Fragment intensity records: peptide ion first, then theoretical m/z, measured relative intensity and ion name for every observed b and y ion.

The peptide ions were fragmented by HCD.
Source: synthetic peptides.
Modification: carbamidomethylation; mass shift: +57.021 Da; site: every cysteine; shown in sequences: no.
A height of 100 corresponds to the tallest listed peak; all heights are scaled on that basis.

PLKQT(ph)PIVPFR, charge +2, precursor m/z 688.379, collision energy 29
1037.518 | 6 = y_8
957.517 | 9 = b_8
909.459 | 4 = y_7
728.445 | 100 = y_6
648.312 | 4 = b_5
583.310 | 33 = y_9++
518.309 | 11 = y_4
467.298 | 14 = b_4
419.240 | 38 = y_3
339.239 | 19 = b_3
211.144 | 13 = b_2
175.119 | 8 = y_1

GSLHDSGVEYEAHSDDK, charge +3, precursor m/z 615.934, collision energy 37
1093.443 | 26 = y_9
1045.458 | 26 = b_10
964.401 | 52 = y_8
882.395 | 73 = b_9
801.337 | 45 = y_7
753.353 | 65 = b_8
672.295 | 81 = y_6
654.284 | 78 = b_7
625.270 | 24 = y_11++
601.258 | 83 = y_5
597.263 | 15 = b_6
510.231 | 26 = b_5
464.199 | 100 = y_4
395.204 | 29 = b_4
377.167 | 24 = y_3
336.651 | 19 = y_6++
301.132 | 19 = y_5++
262.140 | 100 = y_2
147.113 | 56 = y_1

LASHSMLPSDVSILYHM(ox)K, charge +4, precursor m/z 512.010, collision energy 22
907.471 | 5 = y_7
820.439 | 2 = y_6
818.907 | 4 = y_14++
740.376 | 27 = b_7
709.871 | 5 = y_12++
707.354 | 8 = y_5
653.329 | 100 = y_11++
644.650 | 30 = y_17+++
627.292 | 34 = b_6
620.971 | 27 = y_16+++
604.803 | 18 = y_10++
594.270 | 7 = y_4
591.960 | 4 = y_15+++
569.782 | 1 = b_11++
561.287 | 7 = y_9++
520.247 | 2 = b_10++
503.773 | 4 = y_8++
496.251 | 4 = b_5
473.583 | 1 = y_12+++
454.239 | 3 = y_7++
435.888 | 51 = y_11+++
431.207 | 2 = y_3
410.723 | 1 = y_6++
370.692 | 7 = b_7++
354.181 | 2 = y_5++
314.150 | 5 = b_6++
294.148 | 3 = y_2
185.128 | 5 = b_2

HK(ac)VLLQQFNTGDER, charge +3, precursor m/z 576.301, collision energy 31
1094.486 | 4 = y_9
1036.594 | 3 = b_8
966.428 | 29 = y_8
889.525 | 26 = b_7
838.369 | 63 = y_7
761.467 | 37 = b_6
691.301 | 77 = y_6
633.408 | 74 = b_5
577.258 | 33 = y_5
520.324 | 100 = b_4
518.801 | 6 = b_8++
476.210 | 22 = y_4
445.266 | 10 = b_7++
419.188 | 4 = y_3
407.240 | 29 = b_3
381.237 | 14 = b_6++
317.208 | 20 = b_5++
308.172 | 25 = b_2
304.162 | 60 = y_2
260.666 | 11 = b_4++
175.119 | 10 = y_1

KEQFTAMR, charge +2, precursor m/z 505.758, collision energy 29
882.414 | 100 = y_7
753.371 | 81 = y_6
625.313 | 38 = y_5
478.244 | 23 = y_4
386.203 | 6 = b_3
377.197 | 9 = y_3
306.159 | 2 = y_2
258.145 | 18 = b_2
175.119 | 16 = y_1